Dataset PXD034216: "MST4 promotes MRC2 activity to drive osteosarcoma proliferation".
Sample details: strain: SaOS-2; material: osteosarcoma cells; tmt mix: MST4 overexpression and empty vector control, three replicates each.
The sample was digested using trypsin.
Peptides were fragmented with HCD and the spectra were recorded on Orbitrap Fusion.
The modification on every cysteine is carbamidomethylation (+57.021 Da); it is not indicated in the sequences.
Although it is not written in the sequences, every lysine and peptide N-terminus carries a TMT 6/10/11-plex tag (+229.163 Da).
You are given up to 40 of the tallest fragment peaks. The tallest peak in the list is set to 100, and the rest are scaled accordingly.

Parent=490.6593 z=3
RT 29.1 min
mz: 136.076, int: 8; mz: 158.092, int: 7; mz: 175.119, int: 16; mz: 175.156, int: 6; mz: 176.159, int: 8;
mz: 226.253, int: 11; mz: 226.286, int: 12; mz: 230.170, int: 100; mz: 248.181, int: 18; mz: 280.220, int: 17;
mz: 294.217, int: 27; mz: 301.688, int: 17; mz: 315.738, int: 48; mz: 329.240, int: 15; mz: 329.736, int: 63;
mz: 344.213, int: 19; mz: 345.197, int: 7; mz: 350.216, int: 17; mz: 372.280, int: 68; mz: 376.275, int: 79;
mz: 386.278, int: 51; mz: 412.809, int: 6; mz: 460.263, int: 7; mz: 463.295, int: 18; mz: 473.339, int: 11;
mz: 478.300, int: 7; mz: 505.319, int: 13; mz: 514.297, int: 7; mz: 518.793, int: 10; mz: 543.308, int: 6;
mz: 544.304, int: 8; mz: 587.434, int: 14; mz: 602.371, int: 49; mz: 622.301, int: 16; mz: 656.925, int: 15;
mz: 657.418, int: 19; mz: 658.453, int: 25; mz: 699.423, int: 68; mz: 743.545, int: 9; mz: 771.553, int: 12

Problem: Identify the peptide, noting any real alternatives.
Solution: KALPPEK (confidence 0.99)

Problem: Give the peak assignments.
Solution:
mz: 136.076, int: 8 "?"; mz: 158.092, int: 7 "?"; mz: 175.119, int: 16 "?"; mz: 175.156, int: 6 "?"; mz: 176.159, int: 8 "?";
mz: 226.253, int: 11 "?"; mz: 226.286, int: 12 "?"; mz: 230.170, int: 100 "tag ion"; mz: 248.181, int: 18 "?"; mz: 280.220, int: 17 "?";
mz: 294.217, int: 27 "b1^2+"; mz: 301.688, int: 17 "y3^2+"; mz: 315.738, int: 48 "?"; mz: 329.240, int: 15 "?"; mz: 329.736, int: 63 "b2^2+";
mz: 344.213, int: 19 "?"; mz: 345.197, int: 7 "?"; mz: 350.216, int: 17 "y4^2+"; mz: 372.280, int: 68 "?"; mz: 376.275, int: 79 "y1";
mz: 386.278, int: 51 "b3^2+"; mz: 412.809, int: 6 "?"; mz: 460.263, int: 7 "?"; mz: 463.295, int: 18 "?"; mz: 473.339, int: 11 "?";
mz: 478.300, int: 7 "?"; mz: 505.319, int: 13 "y2"; mz: 514.297, int: 7 "?"; mz: 518.793, int: 10 "?"; mz: 543.308, int: 6 "?";
mz: 544.304, int: 8 "?"; mz: 587.434, int: 14 "b1"; mz: 602.371, int: 49 "y3"; mz: 622.301, int: 16 "?"; mz: 656.925, int: 15 "?";
mz: 657.418, int: 19 "?"; mz: 658.453, int: 25 "?"; mz: 699.423, int: 68 "y4"; mz: 743.545, int: 9 "a3"; mz: 771.553, int: 12 "b3"

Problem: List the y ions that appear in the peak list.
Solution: y1, y2, y3 and y4.

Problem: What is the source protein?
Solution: Heterogeneous nuclear ribonucleoprotein U (HNRNPU, Q00839), residues 675 to 681.

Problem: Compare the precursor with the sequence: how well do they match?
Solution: Against the calculated m/z of 490.6601, the error is -1.7 ppm.

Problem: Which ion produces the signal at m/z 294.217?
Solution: What appears at m/z 294.217 is b1^2+, namely the first residue (K), charge 2+.